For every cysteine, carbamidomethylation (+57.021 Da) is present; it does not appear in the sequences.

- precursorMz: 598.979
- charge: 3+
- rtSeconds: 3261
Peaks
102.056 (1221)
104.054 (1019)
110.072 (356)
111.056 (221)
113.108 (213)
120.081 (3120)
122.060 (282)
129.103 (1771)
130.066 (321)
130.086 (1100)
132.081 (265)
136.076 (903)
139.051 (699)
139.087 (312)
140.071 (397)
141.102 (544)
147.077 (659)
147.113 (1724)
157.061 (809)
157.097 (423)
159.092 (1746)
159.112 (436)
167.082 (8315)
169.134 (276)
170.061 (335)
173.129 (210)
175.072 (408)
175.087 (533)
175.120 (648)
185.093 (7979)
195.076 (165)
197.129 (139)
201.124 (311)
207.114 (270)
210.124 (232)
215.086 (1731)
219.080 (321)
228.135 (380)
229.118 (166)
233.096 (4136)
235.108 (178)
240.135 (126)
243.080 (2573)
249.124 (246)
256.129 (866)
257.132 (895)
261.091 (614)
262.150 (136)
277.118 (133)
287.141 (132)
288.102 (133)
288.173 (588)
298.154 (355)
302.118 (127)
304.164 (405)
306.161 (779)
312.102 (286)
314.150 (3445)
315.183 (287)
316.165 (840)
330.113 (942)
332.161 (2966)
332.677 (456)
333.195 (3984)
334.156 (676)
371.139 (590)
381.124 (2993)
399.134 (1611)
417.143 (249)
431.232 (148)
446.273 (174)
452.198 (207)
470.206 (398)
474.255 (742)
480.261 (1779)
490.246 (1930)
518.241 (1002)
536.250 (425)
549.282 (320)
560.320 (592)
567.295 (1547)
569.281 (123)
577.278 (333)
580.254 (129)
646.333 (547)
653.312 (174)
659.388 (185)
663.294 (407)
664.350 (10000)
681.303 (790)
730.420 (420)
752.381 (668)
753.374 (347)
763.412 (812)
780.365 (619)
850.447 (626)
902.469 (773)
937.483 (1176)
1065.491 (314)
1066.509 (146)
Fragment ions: immonium E at 102.056, immonium M at 104.054, immonium Y at 136.076, y1 at 175.120, y2 at 262.150, y3-H2O at 315.183, y3-NH3 at 316.165, y3 at 333.195, y4 at 446.273, y5 at 560.320, b4 at 580.254, a5 at 653.312, y6 at 659.388, b5-H2O at 663.294, b5 at 681.303, y7 at 730.420, a6 at 752.381, b6 at 780.365, y9 at 902.469, b9 at 1065.491
Call: RMEYTVIGDAVNLASR 0.90
Formula: C76H127N23O25S; Share of listed intensity explained: 14%; Backbone bonds with an ion: 11 of 15; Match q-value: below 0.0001
Probably co-isolated: EMSSVPSFWK, 2+, precursor 599.29. Ions: y1 at 147.113, b2 at 261.091, y3 at 480.261, y4 at 567.295, y5 at 664.350, y6 at 763.412, y7 at 850.447, y8 at 937.483

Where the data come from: Protease for the digest: trypsin. What were the spectra measured on? Q Exactive.